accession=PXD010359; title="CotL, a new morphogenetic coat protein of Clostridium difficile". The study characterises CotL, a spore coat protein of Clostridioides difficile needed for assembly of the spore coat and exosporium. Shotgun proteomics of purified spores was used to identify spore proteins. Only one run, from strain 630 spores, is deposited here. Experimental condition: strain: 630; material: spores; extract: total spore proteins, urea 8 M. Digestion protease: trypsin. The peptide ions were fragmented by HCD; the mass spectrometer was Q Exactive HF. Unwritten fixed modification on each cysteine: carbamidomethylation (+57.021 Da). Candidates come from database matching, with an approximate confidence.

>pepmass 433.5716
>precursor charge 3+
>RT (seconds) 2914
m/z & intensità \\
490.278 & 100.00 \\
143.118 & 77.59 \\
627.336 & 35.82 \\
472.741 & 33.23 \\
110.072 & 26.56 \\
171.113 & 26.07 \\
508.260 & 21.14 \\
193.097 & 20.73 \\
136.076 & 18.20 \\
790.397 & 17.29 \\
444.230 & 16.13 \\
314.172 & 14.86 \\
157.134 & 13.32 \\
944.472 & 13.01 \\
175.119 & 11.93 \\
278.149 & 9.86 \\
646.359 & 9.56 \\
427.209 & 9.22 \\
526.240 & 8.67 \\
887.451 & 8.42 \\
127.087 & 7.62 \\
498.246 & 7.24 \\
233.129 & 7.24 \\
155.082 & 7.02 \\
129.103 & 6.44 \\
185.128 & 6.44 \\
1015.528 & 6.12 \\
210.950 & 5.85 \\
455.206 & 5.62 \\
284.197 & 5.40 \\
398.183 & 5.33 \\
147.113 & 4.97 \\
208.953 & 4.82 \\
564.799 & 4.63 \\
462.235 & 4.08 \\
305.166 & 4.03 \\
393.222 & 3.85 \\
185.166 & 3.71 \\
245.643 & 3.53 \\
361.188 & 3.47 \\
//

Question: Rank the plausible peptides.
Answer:
  AVLAGPYHPAFR, probability 99%

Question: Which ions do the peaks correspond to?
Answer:
y1+: 175.119
y3+: 393.222
y4+: 490.278
y4++: 245.643
y5+: 627.336
y5++: 314.172
y6+: 790.397
y7+: 887.451
y7++: 444.230
y8+: 944.472
y8++: 472.741
y9++: 508.260
y10++: 564.799
b2+: 171.113
b3+: 284.197
a2+: 143.118
GP-CO internal: 127.087
GP internal: 155.082
LA-CO internal: 157.134
LA internal: 185.128
PYH internal: 398.183
GPYH internal: 455.206
imm. H: 110.072
imm. Y: 136.076

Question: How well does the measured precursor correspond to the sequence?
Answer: The calculated m/z comes out at 433.5717, for an error of -0.1 ppm.

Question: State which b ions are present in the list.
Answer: b2 and b3.